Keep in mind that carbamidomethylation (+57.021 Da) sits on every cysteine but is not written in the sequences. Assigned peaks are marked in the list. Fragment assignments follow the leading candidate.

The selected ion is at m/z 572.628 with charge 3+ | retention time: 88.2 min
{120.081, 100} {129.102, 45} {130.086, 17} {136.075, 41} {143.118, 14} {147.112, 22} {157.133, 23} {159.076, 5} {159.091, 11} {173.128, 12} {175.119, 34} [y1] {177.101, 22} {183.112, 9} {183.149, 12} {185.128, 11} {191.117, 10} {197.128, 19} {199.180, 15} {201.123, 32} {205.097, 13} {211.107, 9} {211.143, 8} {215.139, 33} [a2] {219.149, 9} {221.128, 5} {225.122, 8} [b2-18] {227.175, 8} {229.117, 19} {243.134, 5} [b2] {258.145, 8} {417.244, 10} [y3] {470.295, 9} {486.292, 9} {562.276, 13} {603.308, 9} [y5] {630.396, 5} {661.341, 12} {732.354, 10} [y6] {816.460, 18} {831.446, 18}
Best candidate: ELEELKEIEADLER (prob. 90%)
Molecular formula: C73H122N18O29 | Matched intensity: 16% | Bonds covered: 5 of 13 | Taxon: Homo sapiens | Measured neutral mass: 1714.862 Da

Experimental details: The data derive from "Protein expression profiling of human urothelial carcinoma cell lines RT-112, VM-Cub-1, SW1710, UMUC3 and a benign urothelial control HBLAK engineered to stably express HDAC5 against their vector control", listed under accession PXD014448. The material is from Homo sapiens. Sample conditions: strain: RT-112; material: cultured cells; genotype: HDAC5 overexpression (lentiviral); health: urothelial carcinoma; medium: DMEM GlutaMAX with 10% fetal calf serum. The digesting enzyme was trypsin. Instrument used: Q Exactive. Fragmentation used: HCD.